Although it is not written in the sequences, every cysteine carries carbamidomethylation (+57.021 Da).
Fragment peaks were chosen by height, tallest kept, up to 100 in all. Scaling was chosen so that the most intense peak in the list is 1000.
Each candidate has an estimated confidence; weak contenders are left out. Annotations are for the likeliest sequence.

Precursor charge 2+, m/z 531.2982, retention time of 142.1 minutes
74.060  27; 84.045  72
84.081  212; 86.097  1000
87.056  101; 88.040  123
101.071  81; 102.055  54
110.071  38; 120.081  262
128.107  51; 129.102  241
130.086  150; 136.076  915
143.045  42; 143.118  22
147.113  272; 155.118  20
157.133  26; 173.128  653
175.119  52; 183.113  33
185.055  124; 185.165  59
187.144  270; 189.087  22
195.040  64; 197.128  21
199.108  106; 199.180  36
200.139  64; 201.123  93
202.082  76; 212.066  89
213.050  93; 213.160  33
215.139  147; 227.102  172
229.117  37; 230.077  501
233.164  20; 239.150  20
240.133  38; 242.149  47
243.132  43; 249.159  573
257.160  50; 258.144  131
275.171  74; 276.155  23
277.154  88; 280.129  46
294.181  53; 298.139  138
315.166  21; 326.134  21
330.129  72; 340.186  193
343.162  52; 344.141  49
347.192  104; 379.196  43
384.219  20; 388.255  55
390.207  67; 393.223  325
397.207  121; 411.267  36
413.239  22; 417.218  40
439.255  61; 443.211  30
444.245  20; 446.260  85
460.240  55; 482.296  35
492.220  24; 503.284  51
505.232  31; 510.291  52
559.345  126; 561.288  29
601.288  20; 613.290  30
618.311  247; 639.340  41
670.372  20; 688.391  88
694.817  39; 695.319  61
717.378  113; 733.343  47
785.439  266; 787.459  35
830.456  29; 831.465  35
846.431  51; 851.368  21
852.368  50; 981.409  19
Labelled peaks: {"84.05": "immonium E-H2O", "84.08": "immonium K-NH3", "86.10": "immonium L/I", "102.06": "immonium E", "129.10": "y1-H2O", "130.09": "y1-NH3", "136.08": "immonium Y", "147.11": "y1", "249.16": "a2", "258.14": "y2-H2O", "276.16": "y2", "277.15": "b2", "340.19": "LPE internal", "347.19": "y3", "384.22": "y7-H2O 2+", "393.22": "y7 2+", "413.24": "ELVA internal", "439.26": "PELV internal", "446.26": "y4", "510.29": "PELVA internal", "559.35": "y5", "670.37": "y6-H2O", "688.39": "y6", "785.44": "y7"}
Rank 1: YLPELVAEK
Assignment confidence: 99%
Other candidates: none close
Modifications: none
Theoretical neutral mass: 1060.5805 Da
Error: +1.3 ppm
Explained intensity: 47%
Cleavages seen: 7 of 8
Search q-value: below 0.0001
Measured neutral mass: 1060.582 Da
Apparently also in the isolation window: DNLVDDLQK, 2+, precursor 530.27. Ions: b2 230.08, y2 275.17, b3 343.16, y3 388.26, y4 503.28, y5 618.31, y6 717.38, y7 830.46

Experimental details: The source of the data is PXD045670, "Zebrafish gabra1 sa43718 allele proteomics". Taxon: Danio rerio. Conditions of this sample: material: whole brain homogenate. The digestion used trypsin. Mass spectrometer: Q Exactive.